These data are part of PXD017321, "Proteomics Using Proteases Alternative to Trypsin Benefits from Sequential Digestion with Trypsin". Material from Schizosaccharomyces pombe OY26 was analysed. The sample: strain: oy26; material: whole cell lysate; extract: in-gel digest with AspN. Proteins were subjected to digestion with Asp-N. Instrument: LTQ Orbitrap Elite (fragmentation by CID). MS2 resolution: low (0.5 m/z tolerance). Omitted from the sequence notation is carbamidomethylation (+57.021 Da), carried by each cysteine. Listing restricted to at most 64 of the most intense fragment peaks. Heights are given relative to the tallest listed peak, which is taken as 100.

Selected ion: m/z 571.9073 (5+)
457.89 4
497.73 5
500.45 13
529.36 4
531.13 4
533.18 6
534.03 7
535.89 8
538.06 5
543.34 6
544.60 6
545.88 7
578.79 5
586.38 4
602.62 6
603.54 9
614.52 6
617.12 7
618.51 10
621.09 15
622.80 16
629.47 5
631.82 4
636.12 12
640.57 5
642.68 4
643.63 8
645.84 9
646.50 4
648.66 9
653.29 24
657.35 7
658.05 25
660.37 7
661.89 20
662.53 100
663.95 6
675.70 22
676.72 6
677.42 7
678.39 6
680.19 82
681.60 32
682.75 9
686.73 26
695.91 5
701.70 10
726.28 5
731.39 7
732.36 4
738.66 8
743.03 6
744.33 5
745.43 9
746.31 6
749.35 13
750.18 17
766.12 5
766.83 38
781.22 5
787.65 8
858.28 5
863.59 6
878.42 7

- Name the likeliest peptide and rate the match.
  1. (ac)-PAGTKEQIECPLKGVTLLNSPRYNK | 0.99

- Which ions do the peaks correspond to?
  677.42 y(5) | 878.42 y(7) | 603.54 y(10)++ | 681.60 y(12)++ | 745.43 y(13)++ | 701.70 y(18)+++

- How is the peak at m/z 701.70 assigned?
  Ion: y(18)+++. m/z: 701.70. Corresponds to the last 18 residues (IECPLKGVTLLNSPRYNK), charge 3+.

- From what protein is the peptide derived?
  NAD-dependent malic enzyme (mae2, P40375), residues 2 to 26.

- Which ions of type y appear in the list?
  y5, y7, y10, y12, y13 and y18.